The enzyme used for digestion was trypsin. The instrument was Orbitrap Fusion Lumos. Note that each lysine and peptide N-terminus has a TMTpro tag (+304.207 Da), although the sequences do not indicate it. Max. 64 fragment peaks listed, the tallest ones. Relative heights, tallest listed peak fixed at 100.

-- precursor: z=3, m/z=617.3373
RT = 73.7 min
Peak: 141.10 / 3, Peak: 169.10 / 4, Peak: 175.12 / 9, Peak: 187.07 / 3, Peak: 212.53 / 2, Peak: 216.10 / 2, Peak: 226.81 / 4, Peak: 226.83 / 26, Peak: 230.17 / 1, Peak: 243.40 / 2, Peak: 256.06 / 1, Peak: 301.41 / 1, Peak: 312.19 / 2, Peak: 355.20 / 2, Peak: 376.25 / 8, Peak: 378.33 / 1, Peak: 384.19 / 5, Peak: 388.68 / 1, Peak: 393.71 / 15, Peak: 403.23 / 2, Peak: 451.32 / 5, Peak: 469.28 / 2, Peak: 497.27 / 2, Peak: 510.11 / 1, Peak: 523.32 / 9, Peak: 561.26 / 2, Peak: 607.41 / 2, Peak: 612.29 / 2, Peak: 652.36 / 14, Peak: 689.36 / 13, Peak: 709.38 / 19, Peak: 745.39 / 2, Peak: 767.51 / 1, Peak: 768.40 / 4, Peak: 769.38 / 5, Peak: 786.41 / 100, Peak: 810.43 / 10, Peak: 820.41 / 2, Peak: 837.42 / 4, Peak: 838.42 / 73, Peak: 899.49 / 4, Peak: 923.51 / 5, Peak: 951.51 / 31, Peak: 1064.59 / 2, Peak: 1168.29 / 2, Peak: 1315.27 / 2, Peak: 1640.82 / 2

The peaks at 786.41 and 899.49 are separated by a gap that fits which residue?
Subtraction gives 113.08, which matches the residue mass of leucine or isoleucine (L/I) (113.08).

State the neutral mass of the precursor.
With 1.00728 as the proton mass, (m/z − 1.00728) × 3 = 1848.990 Da.

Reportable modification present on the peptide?
None.

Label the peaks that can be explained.
y1+ 175.12; y3+ 403.23; y6+ 689.36; y7+ 786.41; y7++ 393.71; y8+ 899.49; b1+ 376.25; b2+ 523.32; b3+ 652.36; b4+ 709.38; b5+ 838.42; b6+ 951.51; b7+ 1064.59; y7-H2O+ 768.40; y7-NH3+ 769.38; b5-H2O+ 820.41; a5+ 810.43; a6+ 923.51; internal PA-CO 141.10; internal PA 169.10; internal EG 187.07; internal SQ 216.10; internal PASQ 384.19; internal PASQI 497.27

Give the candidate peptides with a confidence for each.
  AFEGELIPASQIDR	99%

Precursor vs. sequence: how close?
Compared with the calculated m/z (617.3375), the error amounts to -0.3 ppm.

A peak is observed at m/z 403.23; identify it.
At m/z 403.23 the ion is y3+, which denotes the last 3 residues (IDR), charge 1+.